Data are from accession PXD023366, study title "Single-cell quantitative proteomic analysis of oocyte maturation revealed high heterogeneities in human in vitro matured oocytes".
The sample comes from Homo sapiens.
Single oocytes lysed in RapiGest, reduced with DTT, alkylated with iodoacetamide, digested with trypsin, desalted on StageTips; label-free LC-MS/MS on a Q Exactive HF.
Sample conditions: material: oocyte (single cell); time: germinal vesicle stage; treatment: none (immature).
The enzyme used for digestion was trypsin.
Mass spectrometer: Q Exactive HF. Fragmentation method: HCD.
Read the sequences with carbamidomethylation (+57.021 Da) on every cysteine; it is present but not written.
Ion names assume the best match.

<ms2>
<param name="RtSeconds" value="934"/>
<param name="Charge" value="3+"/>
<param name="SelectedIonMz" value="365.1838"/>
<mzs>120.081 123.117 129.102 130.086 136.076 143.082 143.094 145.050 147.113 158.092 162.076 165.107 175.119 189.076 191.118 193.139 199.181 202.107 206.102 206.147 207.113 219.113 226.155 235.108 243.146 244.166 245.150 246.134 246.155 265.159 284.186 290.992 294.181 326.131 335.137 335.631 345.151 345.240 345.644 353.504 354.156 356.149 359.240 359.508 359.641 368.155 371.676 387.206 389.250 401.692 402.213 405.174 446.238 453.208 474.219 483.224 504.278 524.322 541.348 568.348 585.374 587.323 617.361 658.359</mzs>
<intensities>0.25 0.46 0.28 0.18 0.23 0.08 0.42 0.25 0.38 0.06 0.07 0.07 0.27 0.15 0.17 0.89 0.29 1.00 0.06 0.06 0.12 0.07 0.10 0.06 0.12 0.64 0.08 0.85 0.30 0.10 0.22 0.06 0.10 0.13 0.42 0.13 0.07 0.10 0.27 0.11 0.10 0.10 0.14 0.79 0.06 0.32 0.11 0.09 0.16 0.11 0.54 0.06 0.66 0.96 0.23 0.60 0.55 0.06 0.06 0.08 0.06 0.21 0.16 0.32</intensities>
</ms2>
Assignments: 175.119 is y1, 246.155 is y2, 359.240 is y3, 345.151 is y5 2+, 401.692 is y6 2+, 483.224 is y7 2+, 368.155 is b5 2+, 158.092 is y1-NH3, 474.219 is y7-H2O 2+, 359.641 is b5-NH3 2+, 359.508 is parent-NH3 3+, 136.076 is Y immonium
Candidate: KYLYEIAR, carrying a calcium ion in place of two protons (+37.947 Da) at an undetermined site
Probability correct: 0.90
Precursor neutral mass: 1092.530 Da